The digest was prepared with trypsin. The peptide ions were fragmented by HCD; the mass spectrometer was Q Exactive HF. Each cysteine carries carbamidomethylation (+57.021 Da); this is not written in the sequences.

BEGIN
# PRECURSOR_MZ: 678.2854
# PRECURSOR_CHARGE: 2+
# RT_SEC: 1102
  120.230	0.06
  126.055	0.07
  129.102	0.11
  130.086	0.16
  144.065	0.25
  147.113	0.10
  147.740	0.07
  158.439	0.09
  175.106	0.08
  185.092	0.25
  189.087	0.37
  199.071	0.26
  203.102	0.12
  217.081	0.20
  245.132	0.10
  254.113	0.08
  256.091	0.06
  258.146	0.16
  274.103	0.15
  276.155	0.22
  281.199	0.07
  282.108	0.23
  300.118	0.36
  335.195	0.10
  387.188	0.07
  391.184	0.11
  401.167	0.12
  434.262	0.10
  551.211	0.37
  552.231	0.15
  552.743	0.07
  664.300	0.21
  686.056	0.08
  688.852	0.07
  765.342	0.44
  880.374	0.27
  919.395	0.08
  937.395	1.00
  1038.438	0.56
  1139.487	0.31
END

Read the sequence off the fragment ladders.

The neutral mass is 1354.556 Da for the 2+ precursor at m/z 678.2854.

For the y series, read from the C-terminus and start from water plus a proton (19.018):
y1 147.113: +128.095 = K
y2 276.155: +129.042 = E
y3 391.184: +115.029 = D
y4 551.211: +160.027 = C(+57.02)
y5 664.300: +113.089 = L/I
y6 765.342: +101.042 = T
y7 880.374: +115.032 = D
y8 937.395: +57.021 = G
y9 1038.438: +101.043 = T
y10 1139.487: +101.049 = T
MH+ minus the last y ion: 216.08 = a gap that fits D + T, or E + S (order open)

From these steps alone: {216.08}TTGDTLCDEK. Any L could be I.

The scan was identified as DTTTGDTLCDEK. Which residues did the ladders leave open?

DT weighs 216.075, for the gap of 216.08.
Its calculated mass is 1354.556 Da, and the precursor gives 1354.556.

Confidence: 0.99
Peak labels: 937.395: y8, 1038.438: y9, 765.342: y6, 189.087: a2, 551.211: y4, 300.118: b3-H2O, 1139.487: y10, 880.374: y7, 199.071: b2-H2O, 185.092: internal-TT-H2O, 276.155: y2, 664.300: y5, 217.081: b2, 130.086: y1-NH3, 258.146: y2-H2O, 274.103: internal-TGD, 401.167: b4-H2O, 203.102: internal-TT, 391.184: y3, 129.102: y1-H2O, 147.113: y1, 919.395: y8-H2O, 175.106: internal-TT-CO, 387.188: internal-GDTL, 256.091: internal-TGD-H2O